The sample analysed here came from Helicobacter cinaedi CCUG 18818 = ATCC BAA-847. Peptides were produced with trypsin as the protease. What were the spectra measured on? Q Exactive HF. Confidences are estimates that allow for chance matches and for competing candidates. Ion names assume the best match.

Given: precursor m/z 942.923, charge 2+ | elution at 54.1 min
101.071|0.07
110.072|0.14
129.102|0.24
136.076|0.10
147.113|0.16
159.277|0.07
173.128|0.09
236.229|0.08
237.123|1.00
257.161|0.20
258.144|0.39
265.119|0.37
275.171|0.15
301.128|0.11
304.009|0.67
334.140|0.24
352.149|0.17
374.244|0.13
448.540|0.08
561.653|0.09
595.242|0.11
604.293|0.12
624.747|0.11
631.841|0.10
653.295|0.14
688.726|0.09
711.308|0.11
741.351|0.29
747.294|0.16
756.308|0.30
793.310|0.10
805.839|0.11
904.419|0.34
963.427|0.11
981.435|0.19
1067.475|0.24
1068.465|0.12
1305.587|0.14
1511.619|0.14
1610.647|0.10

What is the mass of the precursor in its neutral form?
1883.831 Da, obtained as 2 × (m/z − 1.00728).

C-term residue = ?
Residue: lysine (K).

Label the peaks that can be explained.
147.11 [y1] | 275.17 [y2] | 374.24 [y3] | 604.29 [y5] | 741.35 [y6] | 904.42 [y7] | 1067.48 [y8] | 1305.59 [y10] | 653.30 [y10++] | 265.12 [b2] | 352.15 [b3] | 981.44 [b8] | 1511.62 [b12] | 756.31 [b12++] | 805.84 [b13++] | 129.10 [y1-H2O] | 257.16 [y2-H2O] | 258.14 [y2-NH3] | 334.14 [b3-H2O] | 963.43 [b8-H2O] | 747.29 [b12-H2O++] | 237.12 [a2] | 301.13 [internal HY] | 101.07 [Q immonium] | 110.07 [H immonium] | 136.08 [Y immonium]

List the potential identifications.
TYSLDTHYYHDDVQK - almost certain, 99%

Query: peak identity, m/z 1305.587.
The ion y10 accounts for m/z 1305.587: the last 10 residues (THYYHDDVQK), charge 1+.

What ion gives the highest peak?
At m/z 237.123 the ion is a2, which denotes the first 2 residues (TY), charge 1+, minus CO.

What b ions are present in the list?
b2, b3, b8, b12 and b13.